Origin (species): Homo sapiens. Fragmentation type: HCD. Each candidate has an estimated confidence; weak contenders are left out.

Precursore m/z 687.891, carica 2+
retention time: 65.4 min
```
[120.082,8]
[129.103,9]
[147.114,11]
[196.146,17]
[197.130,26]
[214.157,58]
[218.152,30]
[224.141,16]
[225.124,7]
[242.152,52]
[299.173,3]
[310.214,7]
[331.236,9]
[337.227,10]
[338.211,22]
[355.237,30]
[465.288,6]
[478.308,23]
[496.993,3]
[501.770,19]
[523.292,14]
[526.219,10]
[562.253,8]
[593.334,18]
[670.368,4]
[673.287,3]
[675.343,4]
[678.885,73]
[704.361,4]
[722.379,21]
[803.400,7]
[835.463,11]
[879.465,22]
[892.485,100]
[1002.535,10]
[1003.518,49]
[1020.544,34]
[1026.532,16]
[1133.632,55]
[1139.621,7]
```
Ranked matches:
#1 QLLQGLEDFIAK 0.99
Formula: C63H103N15O19 | Backbone bonds with an ion: 10 of 11 | Protein: Cytochrome P450 2A6 (CYP2A6, P11509) | Location: 239-250 | Taxon: Homo sapiens | Measured neutral mass: 1373.767 Da | Residues whose order the peaks leave open: Q1-L2
Matched peaks:
F immonium: 120.082
y1-H2O: 129.103
y1: 147.114
a2: 214.157
y2: 218.152
b2-H2O: 224.141
b2-NH3: 225.124
b2: 242.152
int LQG: 299.173
y3: 331.236
b3-H2O: 337.227
b3-NH3: 338.211
b3: 355.237
b4-H2O: 465.288
y4: 478.308
y9-H2O++: 501.770
b5-NH3: 523.292
y5: 593.334
parent-H2O++: 678.885
y6-H2O: 704.361
y6: 722.379
y7: 835.463
b8-H2O: 879.465
y8: 892.485
y9-H2O: 1002.535
y9-NH3: 1003.518
y9: 1020.544
b9-H2O: 1026.532
y10: 1133.632
b10-H2O: 1139.621